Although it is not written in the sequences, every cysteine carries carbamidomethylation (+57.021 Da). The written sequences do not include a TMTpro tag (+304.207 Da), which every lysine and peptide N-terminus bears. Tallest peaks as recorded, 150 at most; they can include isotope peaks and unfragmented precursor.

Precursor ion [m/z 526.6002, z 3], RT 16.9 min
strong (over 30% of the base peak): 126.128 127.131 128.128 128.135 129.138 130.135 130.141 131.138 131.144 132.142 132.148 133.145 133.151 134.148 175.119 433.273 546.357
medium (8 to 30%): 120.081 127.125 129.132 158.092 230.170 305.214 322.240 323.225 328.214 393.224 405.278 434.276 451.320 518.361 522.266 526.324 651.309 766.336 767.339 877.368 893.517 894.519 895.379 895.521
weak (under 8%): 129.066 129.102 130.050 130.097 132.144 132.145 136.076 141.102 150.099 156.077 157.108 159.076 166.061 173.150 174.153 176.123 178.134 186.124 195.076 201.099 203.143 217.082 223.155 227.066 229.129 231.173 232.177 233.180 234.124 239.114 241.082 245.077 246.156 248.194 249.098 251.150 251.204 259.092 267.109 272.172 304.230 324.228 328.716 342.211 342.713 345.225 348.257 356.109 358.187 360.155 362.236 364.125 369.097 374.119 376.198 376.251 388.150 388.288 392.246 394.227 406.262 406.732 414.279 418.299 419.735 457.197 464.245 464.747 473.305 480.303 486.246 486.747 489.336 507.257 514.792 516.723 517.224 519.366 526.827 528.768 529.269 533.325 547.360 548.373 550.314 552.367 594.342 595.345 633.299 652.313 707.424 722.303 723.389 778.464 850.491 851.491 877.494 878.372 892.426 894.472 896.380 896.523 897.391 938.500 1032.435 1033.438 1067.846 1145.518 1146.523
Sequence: QLHEDEEFAR
Certainty: 0.99
Chemical formula: C62[13C]7H105N17[15N]2O23; Calculated mass: 1576.7806 Da; Mass error: -1.2 ppm; Bonds covered: 9 of 9; From protein: Replication factor C subunit 1 (Rfc1, A6JDF1); Residues the ladder does not order: none
Peak annotations: 120.081 is immonium F; 126.128 is reporter ion; 127.125 is reporter ion; 127.131 is reporter ion; 128.128 is reporter ion; 128.135 is reporter ion; 129.132 is reporter ion; 129.138 is reporter ion; 130.135 is reporter ion; 130.141 is reporter ion; 131.138 is reporter ion; 131.144 is reporter ion; 132.142 is reporter ion; 132.144 is reporter ion; 132.145 is reporter ion; 132.148 is reporter ion; 133.145 is reporter ion; 133.151 is reporter ion; 134.148 is reporter ion; 157.108 is y1-H2O; 158.092 is y1-NH3; 175.119 is y1; 176.123 is y1 isotope; 217.082 is internal ED-CO; 223.155 is internal LH-CO; 227.066 is internal ED-H2O; 229.129 is y2-NH3; 239.114 is internal HE-CO; 241.082 is internal EE-H2O; 245.077 is internal ED; 246.156 is y2; 249.098 is internal HE-H2O; 251.150 is internal LH; 259.092 is internal EE; 267.109 is internal HE; 305.214 is tag ion; 342.211 is b3++; 342.713 is b3++ isotope; 356.109 is internal EDE-H2O; 374.119 is internal EDE; 376.198 is y3-NH3; 393.224 is y3; 394.227 is y3 isotope; 405.278 is a1; 406.732 is b4++; 433.273 is b1; 434.276 is b1 isotope; 464.245 is b5++; 464.747 is b5++ isotope; 516.723 is y8++; 517.224 is y8++ isotope; 518.361 is a2; 519.366 is a2 isotope; 522.266 is y4; 528.768 is b6++; 529.269 is b6++ isotope; 546.357 is b2; 547.360 is b2 isotope; 633.299 is y5-H2O; 651.309 is y5; 652.313 is y5 isotope; 766.336 is y6; 767.339 is y6 isotope; 877.368 is y7-H2O; 878.372 is y7-H2O isotope; 895.379 is y7; 896.380 is y7 isotope; 897.391 is y7 2nd isotope; 1032.435 is y8; 1033.438 is y8 isotope; 1145.518 is y9; 1146.523 is y9 isotope
Another precursor seems to contribute: STTIAVR [z=2] - 345.225 is y3; 594.342 is b3; 707.424 is b4; 778.464 is b5

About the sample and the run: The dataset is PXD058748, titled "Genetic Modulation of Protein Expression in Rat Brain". The sample was prepared from Rattus norvegicus. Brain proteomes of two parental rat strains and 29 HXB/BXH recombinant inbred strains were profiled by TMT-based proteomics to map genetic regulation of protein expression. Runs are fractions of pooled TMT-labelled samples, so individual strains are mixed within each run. The sample: material: whole brain. The proteins were cleaved with trypsin. Instrument and fragmentation method: Orbitrap Fusion, HCD.